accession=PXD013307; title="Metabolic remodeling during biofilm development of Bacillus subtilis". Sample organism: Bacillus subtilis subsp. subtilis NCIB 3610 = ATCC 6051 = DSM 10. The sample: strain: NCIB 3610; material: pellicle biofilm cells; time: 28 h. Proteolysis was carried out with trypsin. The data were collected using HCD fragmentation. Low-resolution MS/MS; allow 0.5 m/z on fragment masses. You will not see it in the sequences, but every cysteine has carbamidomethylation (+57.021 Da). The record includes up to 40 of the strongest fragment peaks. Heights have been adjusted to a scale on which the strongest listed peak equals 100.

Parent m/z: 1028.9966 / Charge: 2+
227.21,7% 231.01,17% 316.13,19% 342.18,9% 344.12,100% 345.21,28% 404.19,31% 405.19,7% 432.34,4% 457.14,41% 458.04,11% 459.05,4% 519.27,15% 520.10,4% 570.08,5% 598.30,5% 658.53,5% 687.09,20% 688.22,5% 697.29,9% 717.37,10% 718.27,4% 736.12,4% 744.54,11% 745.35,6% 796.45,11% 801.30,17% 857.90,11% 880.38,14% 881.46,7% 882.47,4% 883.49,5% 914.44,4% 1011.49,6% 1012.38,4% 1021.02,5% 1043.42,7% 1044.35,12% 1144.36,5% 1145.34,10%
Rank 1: DDILIDGGNTYYK[+70.0419]DTQR (85%)
PTMs: butyrylation on K13; Formula: C89H137N23O33; Theoretical neutral mass: 2055.9749 Da; Bonds covered: 11 of 16; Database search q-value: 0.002; Source protein: 6-phosphogluconate dehydrogenase, NADP(+)-dependent, decarboxylating (gndA, P80859); Taxon: Bacillus subtilis; Observed mass: 2055.979 Da; Residues the ladder does not order: G8-T10, T15-R17
Labelled peaks: b3+ at 344.12, b4+ at 457.14, y3+ at 404.19, y11++ at 687.09, a3+ at 316.13, y13++ at 801.30, b2+ at 231.01, y4+ at 519.27, y6+ at 880.38, y12++ at 744.54, y14++ at 857.90, b4+ isotope at 458.04, y5+ at 717.37, y6+ isotope at 881.46, y7+ at 1043.42, y3+ isotope at 405.19, y10++ at 658.53, y15++ at 914.44, y4+ isotope at 520.10, y5+ isotope at 718.27